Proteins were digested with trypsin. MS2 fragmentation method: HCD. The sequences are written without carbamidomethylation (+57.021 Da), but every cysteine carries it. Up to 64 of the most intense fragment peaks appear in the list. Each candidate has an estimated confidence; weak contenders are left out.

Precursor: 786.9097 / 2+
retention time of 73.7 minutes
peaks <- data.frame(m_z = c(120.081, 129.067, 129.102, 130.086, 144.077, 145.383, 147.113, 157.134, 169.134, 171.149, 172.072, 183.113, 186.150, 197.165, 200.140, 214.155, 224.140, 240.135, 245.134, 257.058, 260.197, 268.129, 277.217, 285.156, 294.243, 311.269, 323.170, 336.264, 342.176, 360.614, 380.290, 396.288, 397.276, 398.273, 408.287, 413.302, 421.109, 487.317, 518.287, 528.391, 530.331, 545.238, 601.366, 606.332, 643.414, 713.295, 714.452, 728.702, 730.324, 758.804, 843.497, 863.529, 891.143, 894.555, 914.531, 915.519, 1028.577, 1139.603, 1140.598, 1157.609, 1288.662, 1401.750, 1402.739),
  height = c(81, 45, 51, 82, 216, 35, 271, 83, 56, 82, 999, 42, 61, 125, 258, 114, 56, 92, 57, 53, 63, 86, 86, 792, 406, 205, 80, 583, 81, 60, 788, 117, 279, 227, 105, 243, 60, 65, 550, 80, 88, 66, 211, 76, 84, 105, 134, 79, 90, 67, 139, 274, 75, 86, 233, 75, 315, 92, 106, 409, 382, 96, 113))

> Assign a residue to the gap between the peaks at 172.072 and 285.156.
Delta = 113.084; match: leucine or isoleucine (L/I) (residue mass 113.084).

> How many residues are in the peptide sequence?
Peptide length = 13 residues.

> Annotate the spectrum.
ion	m/z
y1	147.113
y2	260.197
y4	487.317
y5	601.366
y6	714.452
y7	843.497
y8	914.531
y9	1028.577
y10	1157.609
y11	1288.662
y12	1401.750
b1	172.072
b2	285.156
b4	545.238
b6	730.324
y1-H2O	129.102
y1-NH3	130.086
y10-H2O	1139.603
y10-NH3	1140.598
b2-NH3	268.129
b6-NH3	713.295
a1	144.077
internal IM	245.134
internal INN	342.176

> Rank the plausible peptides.
[Carbamyl]-QIMENAEINNIIK
Chance of being right: 0.99

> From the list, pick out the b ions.
b1, b2, b4 and b6.